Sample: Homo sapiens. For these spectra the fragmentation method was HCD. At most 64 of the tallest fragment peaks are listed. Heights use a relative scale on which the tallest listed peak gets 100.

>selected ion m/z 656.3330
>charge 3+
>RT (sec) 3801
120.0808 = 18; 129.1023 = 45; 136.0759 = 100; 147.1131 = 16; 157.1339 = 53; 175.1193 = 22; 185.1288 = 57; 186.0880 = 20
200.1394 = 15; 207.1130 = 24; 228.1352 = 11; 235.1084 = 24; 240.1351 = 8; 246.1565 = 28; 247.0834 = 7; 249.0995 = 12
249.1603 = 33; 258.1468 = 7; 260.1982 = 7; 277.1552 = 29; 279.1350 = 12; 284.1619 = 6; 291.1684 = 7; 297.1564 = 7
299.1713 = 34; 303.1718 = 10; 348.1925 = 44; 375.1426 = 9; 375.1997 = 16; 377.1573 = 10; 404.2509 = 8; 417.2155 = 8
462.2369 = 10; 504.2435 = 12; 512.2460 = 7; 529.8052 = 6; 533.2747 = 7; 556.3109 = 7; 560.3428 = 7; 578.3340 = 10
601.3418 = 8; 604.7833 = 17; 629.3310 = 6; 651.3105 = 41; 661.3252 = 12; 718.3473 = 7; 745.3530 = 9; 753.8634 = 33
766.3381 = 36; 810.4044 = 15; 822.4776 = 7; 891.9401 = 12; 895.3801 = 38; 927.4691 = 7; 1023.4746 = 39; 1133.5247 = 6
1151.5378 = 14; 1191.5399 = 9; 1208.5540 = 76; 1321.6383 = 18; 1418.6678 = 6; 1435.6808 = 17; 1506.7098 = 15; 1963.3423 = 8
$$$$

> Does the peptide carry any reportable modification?
Nope.

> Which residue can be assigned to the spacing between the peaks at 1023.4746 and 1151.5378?
That is a gap of 128.0632, so it matches glutamine (Q) (residue mass 128.0586).

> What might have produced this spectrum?
IAYLANIGQKEDFEEAR
Est. probability: 99%

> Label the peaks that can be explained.
120.0808 (immonium F) | 136.0759 (immonium Y) | 157.1339 (a(2)) | 175.1193 (y(1)) | 185.1288 (b(2)) | 186.0880 (internal-AN) | 200.1394 (internal-NI-CO) | 207.1130 (internal-AY-CO) | 228.1352 (internal-NI) | 235.1084 (internal-AY) | 240.1351 (internal-KE-H2O) | 246.1565 (y(2)) | 249.1603 (internal-YL-CO) | 258.1468 (internal-KE) | 277.1552 (internal-YL) | 299.1713 (internal-LAN) | 348.1925 (b(3)) | 375.1997 (y(3)) | 462.2369 (internal-YLAN) | 504.2435 (y(4)) | 512.2460 (y(8)++) | 601.3418 (b(11)++) | 604.7833 (y(10)++) | 629.3310 (b(6)-NH3) | 651.3105 (y(5)) | 661.3252 (y(11)++) | 718.3473 (y(12)++) | 745.3530 (y(13)-NH3++) | 753.8634 (y(13)++) | 766.3381 (y(6)) | 810.4044 (y(14)++) | 891.9401 (y(15)++) | 895.3801 (y(7)) | 927.4691 (y(16)++) | 1023.4746 (y(8)) | 1133.5247 (y(9)-H2O) | 1151.5378 (y(9)) | 1191.5399 (y(10)-NH3) | 1208.5540 (y(10)) | 1321.6383 (y(11)) | 1418.6678 (y(12)-NH3) | 1435.6808 (y(12)) | 1506.7098 (y(13))

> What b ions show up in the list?
b2, b3 and b11.